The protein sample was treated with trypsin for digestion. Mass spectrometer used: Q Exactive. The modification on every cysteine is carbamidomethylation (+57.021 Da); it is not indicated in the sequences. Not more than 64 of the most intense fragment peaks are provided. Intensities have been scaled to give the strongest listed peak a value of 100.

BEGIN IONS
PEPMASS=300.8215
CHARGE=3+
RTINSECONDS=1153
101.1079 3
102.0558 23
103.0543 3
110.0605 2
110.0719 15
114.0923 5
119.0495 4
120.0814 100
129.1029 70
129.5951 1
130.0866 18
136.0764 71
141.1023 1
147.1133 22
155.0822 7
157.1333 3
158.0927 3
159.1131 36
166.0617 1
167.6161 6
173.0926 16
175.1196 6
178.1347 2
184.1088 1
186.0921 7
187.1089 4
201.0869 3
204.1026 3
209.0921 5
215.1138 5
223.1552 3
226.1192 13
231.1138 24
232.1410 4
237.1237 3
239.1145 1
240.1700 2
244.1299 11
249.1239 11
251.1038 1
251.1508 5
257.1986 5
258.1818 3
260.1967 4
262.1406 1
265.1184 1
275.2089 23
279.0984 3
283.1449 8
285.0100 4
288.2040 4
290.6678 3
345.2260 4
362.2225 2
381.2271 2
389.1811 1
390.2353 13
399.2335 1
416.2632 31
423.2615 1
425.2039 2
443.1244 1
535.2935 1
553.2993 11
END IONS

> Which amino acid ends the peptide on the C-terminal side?
It is lysine (K).

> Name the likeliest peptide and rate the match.
AEFYDKK
Match confidence: 95%

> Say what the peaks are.
101.1079 [Imm-K], 102.0558 [Imm-E], 120.0814 [Imm-F], 129.1029 [y1-H2O], 129.5951 [y2-NH3^2+], 130.0866 [y1-NH3], 136.0764 [Imm-Y], 147.1133 [y1], 173.0926 [a2], 187.1089 [y3-NH3^2+], 201.0869 [b2], 244.1299 [int DK], 251.1038 [int YD-CO], 257.1986 [y2-H2O], 258.1818 [y2-NH3], 275.2089 [y2], 279.0984 [int YD], 390.2353 [y3], 535.2935 [y4-H2O], 553.2993 [y4]

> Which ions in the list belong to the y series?
y1, y2, y3 and y4.

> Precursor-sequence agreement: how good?
The error is +4.2 ppm relative to the theoretical m/z of 300.8202.

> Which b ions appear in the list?
b2.

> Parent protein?
Outer membrane lipoprotein-sorting protein (FUT82_07070, A0AAE6ITR9, Treponema phagedenis), residues 189 to 195; number of other genes with the same peptide: 1.